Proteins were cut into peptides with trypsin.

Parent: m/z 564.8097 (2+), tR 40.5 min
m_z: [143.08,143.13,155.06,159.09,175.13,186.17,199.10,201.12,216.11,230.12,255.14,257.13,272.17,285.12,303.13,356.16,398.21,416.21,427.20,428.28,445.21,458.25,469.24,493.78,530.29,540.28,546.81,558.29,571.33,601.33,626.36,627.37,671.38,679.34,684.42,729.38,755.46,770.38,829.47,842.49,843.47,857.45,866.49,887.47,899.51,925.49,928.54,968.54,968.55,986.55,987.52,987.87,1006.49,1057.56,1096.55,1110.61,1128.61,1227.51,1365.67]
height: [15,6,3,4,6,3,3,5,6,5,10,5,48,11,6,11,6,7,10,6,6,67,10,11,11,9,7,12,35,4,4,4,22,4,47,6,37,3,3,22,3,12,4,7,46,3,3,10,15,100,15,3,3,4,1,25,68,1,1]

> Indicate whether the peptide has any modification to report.
No, nothing to report.

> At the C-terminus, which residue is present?
Arginine [R].

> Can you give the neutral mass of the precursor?
1127.605 Da, from (m/z − 1.00728) × 2.

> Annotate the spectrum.
y2 +PR (272.17) | y3 +W (458.25) | y4 +L (571.33) | y5 +L (684.42) | y6 +A (755.46) | y7 +S (842.49) | y8 +G (899.51) | y9 +S (986.55) | y9²⁺ (493.78) | y10 +A (1057.56) | b6 (445.21) | b7 +L (558.29) | b8 +L (671.38) | b9 +W (857.45) | y2-NH3 (255.14) | y9-H2O (968.54) | b5-H2O (356.16) | b7-H2O (540.28) | precursor (1128.61) | immonium W (159.09)

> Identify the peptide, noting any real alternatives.
1) AASGSALLWPR, 99%